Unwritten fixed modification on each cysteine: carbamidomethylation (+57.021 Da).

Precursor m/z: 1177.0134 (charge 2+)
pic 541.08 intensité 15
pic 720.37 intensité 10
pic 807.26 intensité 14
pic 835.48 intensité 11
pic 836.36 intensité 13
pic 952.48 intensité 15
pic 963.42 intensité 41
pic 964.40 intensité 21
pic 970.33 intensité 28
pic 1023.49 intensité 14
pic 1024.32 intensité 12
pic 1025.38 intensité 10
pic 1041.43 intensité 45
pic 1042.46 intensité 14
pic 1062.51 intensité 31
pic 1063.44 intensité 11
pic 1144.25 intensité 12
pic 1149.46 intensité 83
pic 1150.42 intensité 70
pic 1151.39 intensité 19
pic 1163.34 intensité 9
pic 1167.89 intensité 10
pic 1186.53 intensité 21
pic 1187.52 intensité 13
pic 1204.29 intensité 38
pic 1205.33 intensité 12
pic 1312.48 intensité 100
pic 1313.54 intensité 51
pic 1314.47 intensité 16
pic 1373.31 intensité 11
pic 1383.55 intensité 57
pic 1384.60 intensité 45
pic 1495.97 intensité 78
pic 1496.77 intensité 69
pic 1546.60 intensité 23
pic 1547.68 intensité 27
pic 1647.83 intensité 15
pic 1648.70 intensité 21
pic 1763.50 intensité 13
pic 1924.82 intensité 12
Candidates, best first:
1. DQADFETYAYSVQDEMIAEK | 0.90
Molecular formula: C102H149N23O39S
Monoisotopic mass: 2352.0104 Da
Intensity explained: 73%
Backbone bonds with an ion: 9 of 19
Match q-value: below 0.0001
Precursor neutral mass: 2352.012 Da
Explained peaks: 720.37: y6, 835.48: y7 +D, 963.42: y8 +Q, 1062.51: y9 +V, 1149.46: y10 +S, 1312.48: y11 +Y, 1383.55: y12 +A, 1546.60: y13 +Y, 1647.83: y14 +T, 807.26: b7, 970.33: b8 +Y, 1041.43: b9 +A, 1204.29: b10 +Y, 952.48: b8-H2O, 1023.49: b9-H2O, 1186.53: b10-H2O, 1167.89: p-H2O++, 964.40: y8 iso1, 1042.46: b9 iso1, 1063.44: y9 iso1, 1150.42: y10 iso1, 1187.52: b10-H2O iso1, 1205.33: b10 iso1, 1313.54: y11 iso1, 1384.60: y12 iso1, 1547.68: y13 iso1

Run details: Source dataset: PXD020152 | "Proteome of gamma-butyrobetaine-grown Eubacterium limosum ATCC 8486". The sample comes from Eubacterium limosum. Sample details: strain: ATCC 8486; genome: CP019962.1; material: cells; treatment: gamma-butyrobetaine as growth substrate; dose: 50 mM; medium: defined anaerobic low salt medium. The digest was prepared with trypsin. The experiment used Orbitrap Fusion as its mass spectrometer. Fragments were measured at unit resolution, so match them within 0.5 m/z.